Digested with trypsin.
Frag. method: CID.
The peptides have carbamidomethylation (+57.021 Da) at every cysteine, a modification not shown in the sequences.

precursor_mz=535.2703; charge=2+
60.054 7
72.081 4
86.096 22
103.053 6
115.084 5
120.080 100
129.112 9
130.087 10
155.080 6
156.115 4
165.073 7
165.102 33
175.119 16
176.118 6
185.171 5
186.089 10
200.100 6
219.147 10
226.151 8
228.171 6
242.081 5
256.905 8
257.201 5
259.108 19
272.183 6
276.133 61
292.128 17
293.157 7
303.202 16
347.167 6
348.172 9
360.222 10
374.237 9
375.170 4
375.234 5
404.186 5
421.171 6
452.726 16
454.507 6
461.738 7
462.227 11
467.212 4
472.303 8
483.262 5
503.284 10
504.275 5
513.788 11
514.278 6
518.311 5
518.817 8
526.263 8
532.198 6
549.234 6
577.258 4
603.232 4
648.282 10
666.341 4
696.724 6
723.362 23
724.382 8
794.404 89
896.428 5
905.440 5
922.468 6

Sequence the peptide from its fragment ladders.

The precursor, m/z 535.2703 with charge state 2+, has neutral mass 1068.526 Da.

In the y series, reading runs from the C-terminus and begins at water plus a proton (19.018):
y(n) 303.202: +284.184 = perhaps K + R (order unknown)
y(n) 374.237: +71.035 = A
y(n) 503.284: +129.047 = E
y(n) 666.341: +163.057 = Y
y(n) 723.362: +57.021 = G
y(n) 794.404: +71.042 = A
y(n) 922.468: +128.064 = Q
End of the y ladder to MH+: 147.07 = F

The b series goes from the N-terminus, and its starting value is a proton (1.007):
b2 276.133: +275.126 = perhaps F + Q, or K + M(+15.99) (order unknown)
b3 347.167: +71.034 = A
b4 404.186: +57.019 = G

That gives FQAGYEA(284.184 Da); these steps do not settle the rest.

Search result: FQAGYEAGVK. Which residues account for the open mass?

284.184 Da is GVK, whose residues add up to 284.185.
Its calculated mass is 1068.524 Da, and the precursor gives 1068.526.

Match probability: 0.99
Matched peaks: y3 = 303.20, y4 = 374.24, y5 = 503.28, y6 = 666.34, y7 = 723.36, y8 = 794.40, y9 = 922.47, y9 2+ = 461.74, b2 = 276.13, b3 = 347.17, b4 = 404.19, y1-NH3 = 130.09, y2-H2O = 228.17, y9-NH3 = 905.44, y9-H2O 2+ = 452.73, b2-NH3 = 259.11, precursor-H2O 2+ = 526.26, AGY internal = 292.13, AGYE internal = 421.17, immonium V = 72.08, immonium F = 120.08